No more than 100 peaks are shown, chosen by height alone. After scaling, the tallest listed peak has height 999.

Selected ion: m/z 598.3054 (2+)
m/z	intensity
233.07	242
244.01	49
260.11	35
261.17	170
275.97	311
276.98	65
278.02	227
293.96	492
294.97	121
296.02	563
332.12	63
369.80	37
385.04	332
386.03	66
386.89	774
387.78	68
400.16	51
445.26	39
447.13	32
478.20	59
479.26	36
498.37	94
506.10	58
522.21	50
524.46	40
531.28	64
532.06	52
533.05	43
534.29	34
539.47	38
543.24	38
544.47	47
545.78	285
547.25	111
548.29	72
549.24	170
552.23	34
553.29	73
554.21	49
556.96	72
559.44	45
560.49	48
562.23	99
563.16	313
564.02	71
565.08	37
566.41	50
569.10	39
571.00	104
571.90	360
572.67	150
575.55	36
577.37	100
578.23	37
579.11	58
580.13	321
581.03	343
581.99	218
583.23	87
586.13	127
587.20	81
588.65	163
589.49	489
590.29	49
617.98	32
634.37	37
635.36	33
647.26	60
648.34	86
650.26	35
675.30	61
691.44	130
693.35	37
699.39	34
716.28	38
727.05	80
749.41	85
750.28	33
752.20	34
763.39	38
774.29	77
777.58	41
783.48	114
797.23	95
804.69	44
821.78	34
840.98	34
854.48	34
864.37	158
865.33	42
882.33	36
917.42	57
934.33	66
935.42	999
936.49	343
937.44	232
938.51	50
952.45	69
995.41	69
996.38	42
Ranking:
1. FIADTVSSMPK [confident, 99%]
Modifications: none
Elemental formula: C53H86N12O17S
Calculated monoisotopic mass: 1194.5955 Da
Error: +0.7 ppm
Backbone bonds with an ion: 6 of 10
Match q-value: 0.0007
Precursor neutral mass: 1194.596 Da
Stretches of unproven order: F1-I2, S7-M9, P10-K11
Peak labels: 549.24 is y5, 648.34 is y6, 749.41 is y7, 864.37 is y8, 935.42 is y9, 261.17 is b2, 332.12 is b3, 447.13 is b4, 647.26 is b6, 952.45 is b9, 917.42 is y9-H2O, 716.28 is b7-H2O, 934.33 is b9-H2O, 233.07 is a2, 589.49 is parent-H2O++, 750.28 is y7 iso1, 865.33 is y8 iso1, 936.49 is y9 iso1

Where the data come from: The digestion used trypsin. Fragmented by CID. Expect fragment mass errors of up to 0.5 m/z.